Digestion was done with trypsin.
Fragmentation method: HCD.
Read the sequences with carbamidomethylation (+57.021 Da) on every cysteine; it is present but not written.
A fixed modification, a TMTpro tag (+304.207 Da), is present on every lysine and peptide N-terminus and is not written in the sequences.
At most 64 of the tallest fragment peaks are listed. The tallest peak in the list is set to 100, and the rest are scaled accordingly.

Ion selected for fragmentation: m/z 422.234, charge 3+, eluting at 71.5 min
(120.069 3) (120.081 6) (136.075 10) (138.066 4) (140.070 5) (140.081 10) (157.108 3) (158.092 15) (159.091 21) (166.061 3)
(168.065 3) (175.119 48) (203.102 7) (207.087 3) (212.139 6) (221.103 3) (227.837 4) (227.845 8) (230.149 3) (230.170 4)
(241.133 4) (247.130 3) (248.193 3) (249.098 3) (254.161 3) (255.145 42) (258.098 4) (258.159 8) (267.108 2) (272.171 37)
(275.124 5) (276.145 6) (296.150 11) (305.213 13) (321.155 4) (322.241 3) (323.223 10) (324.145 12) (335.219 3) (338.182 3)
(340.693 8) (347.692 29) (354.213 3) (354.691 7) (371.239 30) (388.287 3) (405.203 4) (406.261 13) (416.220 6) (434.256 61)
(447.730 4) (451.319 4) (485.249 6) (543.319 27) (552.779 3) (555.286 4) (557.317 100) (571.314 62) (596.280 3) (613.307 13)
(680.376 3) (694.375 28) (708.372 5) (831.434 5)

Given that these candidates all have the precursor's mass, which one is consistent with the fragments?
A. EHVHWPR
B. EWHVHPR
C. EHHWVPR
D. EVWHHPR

C, which is EHHWVPR.

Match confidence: very high, 99%
What each peak is: y1-H2O+ = 157.108, y1-NH3+ = 158.092, imm. W = 159.091, y1+ = 175.119, internal-HH-CO = 247.130, y2-H2O+ = 254.161, y2-NH3+ = 255.145, y2+ = 272.171, internal-HH = 275.124, internal-HW-CO = 296.150, cleaved tag = 305.213, internal-HW = 324.145, y5++ = 347.692, y3-NH3+ = 354.213, b3++ = 354.691, y3+ = 371.239, a1+ = 406.261, y6++ = 416.220, b1+ = 434.256, b4++ = 447.730, a2+ = 543.319, y4+ = 557.317, b2+ = 571.314, a3+ = 680.376, y5+ = 694.375, b3+ = 708.372, y6+ = 831.434